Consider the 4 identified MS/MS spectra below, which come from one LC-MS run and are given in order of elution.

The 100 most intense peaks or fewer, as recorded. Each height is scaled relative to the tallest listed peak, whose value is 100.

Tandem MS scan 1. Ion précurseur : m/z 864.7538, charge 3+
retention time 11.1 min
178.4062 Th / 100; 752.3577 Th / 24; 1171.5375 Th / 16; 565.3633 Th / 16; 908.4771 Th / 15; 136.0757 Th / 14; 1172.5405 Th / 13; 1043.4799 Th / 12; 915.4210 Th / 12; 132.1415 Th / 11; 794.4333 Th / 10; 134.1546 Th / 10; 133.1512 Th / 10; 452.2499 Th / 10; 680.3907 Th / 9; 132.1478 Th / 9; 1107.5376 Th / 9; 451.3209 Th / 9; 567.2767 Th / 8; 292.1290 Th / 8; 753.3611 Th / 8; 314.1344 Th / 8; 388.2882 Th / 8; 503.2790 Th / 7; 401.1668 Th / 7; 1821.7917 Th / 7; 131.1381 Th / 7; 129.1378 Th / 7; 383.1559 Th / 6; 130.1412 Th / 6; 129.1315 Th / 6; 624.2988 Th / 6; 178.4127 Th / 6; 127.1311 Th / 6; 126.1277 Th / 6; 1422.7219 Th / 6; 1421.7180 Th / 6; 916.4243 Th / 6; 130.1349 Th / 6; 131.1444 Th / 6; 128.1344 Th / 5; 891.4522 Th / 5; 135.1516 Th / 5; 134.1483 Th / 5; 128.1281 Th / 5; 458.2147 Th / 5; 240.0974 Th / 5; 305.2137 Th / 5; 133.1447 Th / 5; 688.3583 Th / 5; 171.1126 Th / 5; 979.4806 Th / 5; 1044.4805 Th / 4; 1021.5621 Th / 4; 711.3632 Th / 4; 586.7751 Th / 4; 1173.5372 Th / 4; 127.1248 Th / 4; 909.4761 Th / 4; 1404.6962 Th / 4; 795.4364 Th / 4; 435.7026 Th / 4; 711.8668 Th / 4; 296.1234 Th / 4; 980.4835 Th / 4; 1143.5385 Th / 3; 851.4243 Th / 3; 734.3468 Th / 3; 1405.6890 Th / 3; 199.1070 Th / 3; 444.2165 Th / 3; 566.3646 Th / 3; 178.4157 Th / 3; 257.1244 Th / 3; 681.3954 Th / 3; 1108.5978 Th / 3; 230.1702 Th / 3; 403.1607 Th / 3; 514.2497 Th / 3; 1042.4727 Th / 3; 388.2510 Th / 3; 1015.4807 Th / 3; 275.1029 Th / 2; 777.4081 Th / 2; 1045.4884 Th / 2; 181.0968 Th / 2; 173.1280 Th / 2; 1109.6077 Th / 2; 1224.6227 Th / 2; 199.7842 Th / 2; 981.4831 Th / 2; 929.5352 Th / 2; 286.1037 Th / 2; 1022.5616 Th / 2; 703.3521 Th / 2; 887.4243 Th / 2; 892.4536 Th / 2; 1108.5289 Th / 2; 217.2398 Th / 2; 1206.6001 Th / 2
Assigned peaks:
- b4, 752.3577
- b7, 1171.5375
- y2, 565.3633
- y5, 908.4771
- immonium Y, 136.0757
- b7 M+1, 1172.5405
- b6, 1043.4799
- b5, 915.4210
- reporter ion, 132.1415
- y4, 794.4333
- reporter ion, 134.1546
- reporter ion, 133.1512
- b1, 452.2499
- y3, 680.3907
- reporter ion, 132.1478
- b7-CH4SO, 1107.5376
- y1, 451.3209
- b2, 567.2767
- b4 M+1, 753.3611
- internal-PTD, 314.1344
- b2-CH4SO, 503.2790
- internal-PTDS, 401.1668
- reporter ion, 131.1381
- reporter ion, 129.1378
- reporter ion, 130.1412
- reporter ion, 129.1315
- b3, 624.2988
- reporter ion, 127.1311
- reporter ion, 126.1277
- y10 M+1, 1422.7219
- y10, 1421.7180
- b5 M+1, 916.4243
- reporter ion, 130.1349
- reporter ion, 131.1444
- reporter ion, 128.1344
- y5-NH3, 891.4522
- reporter ion, 135.1516
- reporter ion, 134.1483
- reporter ion, 128.1281
- intact tag, 305.2137
- reporter ion, 133.1447
- b4-CH4SO, 688.3583
- b6-CH4SO, 979.4806
- b6 M+1, 1044.4805
- y6, 1021.5621
- y10^2, 711.3632
- b7 M+2, 1173.5372
- reporter ion, 127.1248
- y5 M+1, 909.4761
- y10-NH3, 1404.6962
- y4 M+1, 795.4364
- y10^2 M+1, 711.8668
- internal-PTD-H2O, 296.1234
- b6-CH4SO M+1, 980.4835
- a7, 1143.5385
- b5-CH4SO, 851.4243
- b4-H2O, 734.3468
- y10-NH3 M+1, 1405.6890
- y2 M+1, 566.3646
- y3 M+1, 681.3954
- y7, 1108.5978
- internal-PTDSL, 514.2497
- a6, 1015.4807
- y4-NH3, 777.4081
- b6 M+2, 1045.4884
- y7 M+1, 1109.6077
- b6-CH4SO M+2, 981.4831
- y6 M+1, 1022.5616
- a5, 887.4243
- y5-NH3 M+1, 892.4536
- y8-NH3, 1206.6001
Candidates, best first: {"[TMTpro]-M[Oxidation]N[Deamidated]GQYQQPTDSLNNDNK[TMTpro]": 0.99}
Calculated mass: 2591.2419 Da; Intensity explained: 69%; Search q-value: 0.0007

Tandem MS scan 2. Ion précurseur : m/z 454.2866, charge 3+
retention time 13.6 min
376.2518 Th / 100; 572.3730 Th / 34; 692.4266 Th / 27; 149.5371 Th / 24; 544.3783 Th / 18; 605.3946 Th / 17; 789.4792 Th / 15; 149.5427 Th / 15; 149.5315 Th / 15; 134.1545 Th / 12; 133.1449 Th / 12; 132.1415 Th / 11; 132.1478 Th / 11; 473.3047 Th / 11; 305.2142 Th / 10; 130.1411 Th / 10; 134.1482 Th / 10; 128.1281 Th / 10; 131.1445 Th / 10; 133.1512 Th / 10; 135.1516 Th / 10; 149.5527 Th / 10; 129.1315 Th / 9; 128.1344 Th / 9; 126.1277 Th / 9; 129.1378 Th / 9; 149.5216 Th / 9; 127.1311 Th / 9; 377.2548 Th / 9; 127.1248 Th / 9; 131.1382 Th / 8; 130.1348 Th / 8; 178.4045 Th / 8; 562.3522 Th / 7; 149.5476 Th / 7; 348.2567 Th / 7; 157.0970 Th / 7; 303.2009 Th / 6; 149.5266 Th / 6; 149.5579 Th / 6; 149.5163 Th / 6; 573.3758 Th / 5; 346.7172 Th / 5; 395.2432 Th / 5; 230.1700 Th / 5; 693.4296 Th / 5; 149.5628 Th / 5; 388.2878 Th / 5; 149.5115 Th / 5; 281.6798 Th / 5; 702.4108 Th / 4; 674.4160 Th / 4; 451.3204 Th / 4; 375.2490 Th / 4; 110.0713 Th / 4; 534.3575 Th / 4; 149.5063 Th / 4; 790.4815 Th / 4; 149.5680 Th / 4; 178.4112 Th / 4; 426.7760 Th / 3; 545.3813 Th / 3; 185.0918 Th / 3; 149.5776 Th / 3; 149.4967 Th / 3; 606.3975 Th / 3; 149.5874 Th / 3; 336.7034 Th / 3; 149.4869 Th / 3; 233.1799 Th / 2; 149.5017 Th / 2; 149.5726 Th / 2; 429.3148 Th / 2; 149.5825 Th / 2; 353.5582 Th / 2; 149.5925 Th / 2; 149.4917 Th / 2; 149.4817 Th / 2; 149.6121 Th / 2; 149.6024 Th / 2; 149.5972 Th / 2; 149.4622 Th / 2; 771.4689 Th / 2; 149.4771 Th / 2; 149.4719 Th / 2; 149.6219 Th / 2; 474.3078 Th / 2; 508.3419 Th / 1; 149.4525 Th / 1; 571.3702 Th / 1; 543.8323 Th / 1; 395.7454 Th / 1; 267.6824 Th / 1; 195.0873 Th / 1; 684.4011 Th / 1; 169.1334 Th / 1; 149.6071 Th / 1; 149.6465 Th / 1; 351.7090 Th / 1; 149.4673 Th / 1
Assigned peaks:
- b1, 376.2518
- b3, 572.3730
- y4, 692.4266
- a3, 544.3783
- y3, 605.3946
- y5, 789.4792
- reporter ion, 134.1545
- reporter ion, 133.1449
- reporter ion, 132.1415
- reporter ion, 132.1478
- b2, 473.3047
- intact tag, 305.2142
- reporter ion, 130.1411
- reporter ion, 134.1482
- reporter ion, 128.1281
- reporter ion, 131.1445
- reporter ion, 133.1512
- reporter ion, 135.1516
- reporter ion, 129.1315
- reporter ion, 128.1344
- reporter ion, 126.1277
- reporter ion, 129.1378
- reporter ion, 127.1311
- b1 M+1, 377.2548
- reporter ion, 127.1248
- reporter ion, 131.1382
- reporter ion, 130.1348
- a1, 348.2567
- internal-PS-CO, 157.0970
- y3^2, 303.2009
- b3 M+1, 573.3758
- y4^2, 346.7172
- y5^2, 395.2432
- y4 M+1, 693.4296
- y4-H2O, 674.4160
- y1, 451.3204
- y2, 534.3575
- y5 M+1, 790.4815
- a3 M+1, 545.3813
- internal-PS, 185.0918
- y3 M+1, 606.3975
- y5-H2O, 771.4689
- b2 M+1, 474.3078
- y5^2 M+1, 395.7454
- y2^2, 267.6824
Candidates, best first: {"[TMTpro]-APVPSAT[Dehydrated]K[TMTpro]": 0.90}
Calculated mass: 1359.8371 Da; Intensity explained: 69%; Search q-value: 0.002

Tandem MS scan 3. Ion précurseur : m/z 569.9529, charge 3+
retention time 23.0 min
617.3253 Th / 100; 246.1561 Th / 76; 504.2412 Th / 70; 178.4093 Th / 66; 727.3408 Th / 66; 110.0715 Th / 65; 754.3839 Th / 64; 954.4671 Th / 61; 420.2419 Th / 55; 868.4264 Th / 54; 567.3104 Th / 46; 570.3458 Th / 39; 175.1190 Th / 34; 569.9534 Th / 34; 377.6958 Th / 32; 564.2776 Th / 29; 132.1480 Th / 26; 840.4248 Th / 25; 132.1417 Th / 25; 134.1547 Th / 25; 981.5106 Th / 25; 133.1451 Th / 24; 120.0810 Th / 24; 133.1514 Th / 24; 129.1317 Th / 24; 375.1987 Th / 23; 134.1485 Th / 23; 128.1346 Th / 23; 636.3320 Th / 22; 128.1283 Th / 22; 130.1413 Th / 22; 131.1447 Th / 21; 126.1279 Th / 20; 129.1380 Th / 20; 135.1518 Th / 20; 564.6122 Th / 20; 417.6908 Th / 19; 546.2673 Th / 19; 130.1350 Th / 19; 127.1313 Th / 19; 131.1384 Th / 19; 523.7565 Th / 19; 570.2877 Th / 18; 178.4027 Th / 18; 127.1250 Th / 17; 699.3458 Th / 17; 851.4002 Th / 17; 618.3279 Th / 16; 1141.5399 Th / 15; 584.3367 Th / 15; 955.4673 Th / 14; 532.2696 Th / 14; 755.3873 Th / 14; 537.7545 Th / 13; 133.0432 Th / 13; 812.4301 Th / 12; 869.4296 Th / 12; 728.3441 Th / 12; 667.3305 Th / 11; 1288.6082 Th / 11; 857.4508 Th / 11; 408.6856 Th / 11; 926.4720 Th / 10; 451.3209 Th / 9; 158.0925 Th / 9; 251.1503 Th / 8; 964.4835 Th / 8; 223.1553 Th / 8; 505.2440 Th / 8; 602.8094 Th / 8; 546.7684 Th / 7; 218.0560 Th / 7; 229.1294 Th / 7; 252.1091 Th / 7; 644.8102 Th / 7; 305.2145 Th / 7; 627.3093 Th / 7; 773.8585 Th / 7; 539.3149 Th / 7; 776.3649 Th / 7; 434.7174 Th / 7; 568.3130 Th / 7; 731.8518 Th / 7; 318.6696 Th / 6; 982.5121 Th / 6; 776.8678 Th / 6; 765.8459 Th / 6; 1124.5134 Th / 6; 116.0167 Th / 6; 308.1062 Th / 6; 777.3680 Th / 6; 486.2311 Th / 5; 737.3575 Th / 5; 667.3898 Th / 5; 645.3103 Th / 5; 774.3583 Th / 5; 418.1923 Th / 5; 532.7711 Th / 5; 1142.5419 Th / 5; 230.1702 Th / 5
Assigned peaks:
- y5, 617.3253
- y2, 246.1561
- y4, 504.2412
- b3, 727.3408
- immonium H, 110.0715
- y6, 754.3839
- b5, 954.4671
- b1, 420.2419
- y7, 868.4264
- b2, 567.3104
- y1, 175.1190
- parent^3, 569.9534
- y6^2, 377.6958
- parent-NH3^3, 564.2776
- reporter ion, 132.1480
- b4, 840.4248
- reporter ion, 132.1417
- reporter ion, 134.1547
- y8, 981.5106
- reporter ion, 133.1451
- immonium F, 120.0810
- reporter ion, 133.1514
- reporter ion, 129.1317
- y3, 375.1987
- reporter ion, 134.1485
- reporter ion, 128.1346
- reporter ion, 128.1283
- reporter ion, 130.1413
- reporter ion, 131.1447
- reporter ion, 126.1279
- reporter ion, 129.1380
- reporter ion, 135.1518
- parent-NH3^3 M+1, 564.6122
- b6^2, 546.2673
- reporter ion, 130.1350
- reporter ion, 127.1313
- reporter ion, 131.1384
- parent^3 M+1, 570.2877
- reporter ion, 127.1250
- a3, 699.3458
- y7-NH3, 851.4002
- y5 M+1, 618.3279
- y9, 1141.5399
- b5 M+1, 955.4673
- y6 M+1, 755.3873
- b6-NH3^2, 537.7545
- immonium C(cam), 133.0432
- a4, 812.4301
- y7 M+1, 869.4296
- b3 M+1, 728.3441
- b8^2, 667.3305
- y10, 1288.6082
- a5, 926.4720
- y1-NH3, 158.0925
- internal-HL, 251.1503
- y8-NH3, 964.4835
- internal-HL-CO, 223.1553
- y4 M+1, 505.2440
- b7^2, 602.8094
- b6^2 M+1, 546.7684
- y2-NH3, 229.1294
- internal-NH, 252.1091
- y10^2, 644.8102
- intact tag, 305.2145
- a2, 539.3149
- y7^2, 434.7174
- b2 M+1, 568.3130
- b9^2, 731.8518
- y8 M+1, 982.5121
- y9-NH3, 1124.5134
- internal-FC[Carbamidomethyl], 308.1062
- y4-H2O, 486.2311
- y6-NH3, 737.3575
- y10^2 M+1, 645.3103
- y9 M+1, 1142.5419
Candidates, best first: {"[TMTpro]-DFC[Carbamidomethyl]LNHLEEAR": 0.99}
Calculated mass: 1706.8371 Da; Intensity explained: 84%; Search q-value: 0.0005

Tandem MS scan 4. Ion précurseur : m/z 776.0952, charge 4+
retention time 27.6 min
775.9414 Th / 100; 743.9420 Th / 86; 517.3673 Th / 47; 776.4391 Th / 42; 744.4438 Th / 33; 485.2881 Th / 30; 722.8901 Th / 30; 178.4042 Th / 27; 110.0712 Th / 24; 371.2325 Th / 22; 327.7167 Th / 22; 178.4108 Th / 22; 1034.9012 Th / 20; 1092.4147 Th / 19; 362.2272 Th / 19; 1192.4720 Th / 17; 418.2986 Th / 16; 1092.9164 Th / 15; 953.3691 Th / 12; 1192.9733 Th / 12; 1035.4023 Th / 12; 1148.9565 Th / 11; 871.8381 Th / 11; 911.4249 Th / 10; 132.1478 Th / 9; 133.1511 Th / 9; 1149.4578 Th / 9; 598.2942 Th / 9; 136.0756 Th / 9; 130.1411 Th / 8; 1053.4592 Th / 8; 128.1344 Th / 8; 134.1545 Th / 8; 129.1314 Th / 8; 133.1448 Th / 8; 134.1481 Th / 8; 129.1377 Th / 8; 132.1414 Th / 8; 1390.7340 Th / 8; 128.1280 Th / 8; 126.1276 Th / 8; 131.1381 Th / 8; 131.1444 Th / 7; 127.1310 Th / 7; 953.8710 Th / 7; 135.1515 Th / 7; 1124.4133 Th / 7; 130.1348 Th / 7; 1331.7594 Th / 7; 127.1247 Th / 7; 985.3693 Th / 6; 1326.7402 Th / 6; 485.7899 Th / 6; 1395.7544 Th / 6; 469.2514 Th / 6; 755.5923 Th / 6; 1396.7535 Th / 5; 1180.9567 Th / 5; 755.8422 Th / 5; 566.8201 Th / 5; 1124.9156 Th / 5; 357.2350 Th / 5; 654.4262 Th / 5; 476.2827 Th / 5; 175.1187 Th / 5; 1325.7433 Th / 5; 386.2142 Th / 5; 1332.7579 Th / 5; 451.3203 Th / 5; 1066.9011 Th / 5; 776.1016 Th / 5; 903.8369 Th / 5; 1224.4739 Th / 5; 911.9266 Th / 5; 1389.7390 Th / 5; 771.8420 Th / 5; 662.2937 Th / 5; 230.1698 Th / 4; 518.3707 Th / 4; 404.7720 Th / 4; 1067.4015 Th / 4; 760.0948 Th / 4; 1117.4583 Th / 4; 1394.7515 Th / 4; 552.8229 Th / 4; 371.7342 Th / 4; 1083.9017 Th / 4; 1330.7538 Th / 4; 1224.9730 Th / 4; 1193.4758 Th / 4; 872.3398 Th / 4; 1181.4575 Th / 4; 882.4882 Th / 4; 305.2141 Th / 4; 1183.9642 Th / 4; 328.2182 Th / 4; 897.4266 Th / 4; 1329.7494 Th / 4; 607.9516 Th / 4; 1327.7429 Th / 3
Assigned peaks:
- b2, 517.3673
- b6^2, 485.2881
- immonium H, 110.0712
- b4^2, 371.2325
- b3^2, 327.7167
- y16-CH4SO^2, 1034.9012
- y17-CH4SO^2, 1092.4147
- b4-H2O^2, 362.2272
- y19-CH4SO^2, 1192.4720
- b1, 418.2986
- y17-CH4SO^2 M+1, 1092.9164
- y15-CH4SO^2, 953.3691
- y19-CH4SO^2 M+1, 1192.9733
- y16-CH4SO^2 M+1, 1035.4023
- y18-CH4SO^2, 1148.9565
- y14-CH4SO^2, 871.8381
- b12^2, 911.4249
- reporter ion, 132.1478
- reporter ion, 133.1511
- y18-CH4SO^2 M+1, 1149.4578
- y5-CH4SO, 598.2942
- immonium Y, 136.0756
- reporter ion, 130.1411
- y9-CH4SO, 1053.4592
- reporter ion, 128.1344
- reporter ion, 134.1545
- reporter ion, 129.1314
- reporter ion, 133.1448
- reporter ion, 134.1481
- reporter ion, 129.1377
- reporter ion, 132.1414
- reporter ion, 128.1280
- reporter ion, 126.1276
- reporter ion, 131.1381
- reporter ion, 131.1444
- reporter ion, 127.1310
- y15-CH4SO^2 M+1, 953.8710
- reporter ion, 135.1515
- y17^2, 1124.4133
- reporter ion, 130.1348
- reporter ion, 127.1247
- y15^2, 985.3693
- b6^2 M+1, 485.7899
- y4-CH4SO, 469.2514
- y18^2, 1180.9567
- b7^2, 566.8201
- y17^2 M+1, 1124.9156
- b3, 654.4262
- b6-H2O^2, 476.2827
- y1, 175.1187
- y3, 386.2142
- y16^2, 1066.9011
- y14^2, 903.8369
- y19^2, 1224.4739
- b12^2 M+1, 911.9266
- parent-NH3^4, 771.8420
- y5, 662.2937
- b2 M+1, 518.3707
- y16^2 M+1, 1067.4015
- parent-CH4SO^4, 760.0948
- y9, 1117.4583
- b4^2 M+1, 371.7342
- y19^2 M+1, 1224.9730
- y19-CH4SO^2 M+2, 1193.4758
- y14-CH4SO^2 M+1, 872.3398
- y18^2 M+1, 1181.4575
- intact tag, 305.2141
- b3^2 M+1, 328.2182
Candidates, best first: {"[TMTpro]-IVHSLDYYNTC[Carbamidomethyl]EYPNEDEM[Oxidation]PNR + a sodium ion in place of a proton (+21.982 Da) (site open)": 0.90}

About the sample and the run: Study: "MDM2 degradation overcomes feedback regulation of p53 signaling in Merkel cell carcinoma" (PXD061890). Source organism: Homo sapiens. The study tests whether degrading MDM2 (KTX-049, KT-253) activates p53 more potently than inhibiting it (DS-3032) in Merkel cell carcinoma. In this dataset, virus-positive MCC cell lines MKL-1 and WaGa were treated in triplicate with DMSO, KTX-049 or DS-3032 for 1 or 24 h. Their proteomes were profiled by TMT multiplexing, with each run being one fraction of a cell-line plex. For digestion, trypsin was used. Run on Orbitrap Fusion Lumos, fragmented with HCD.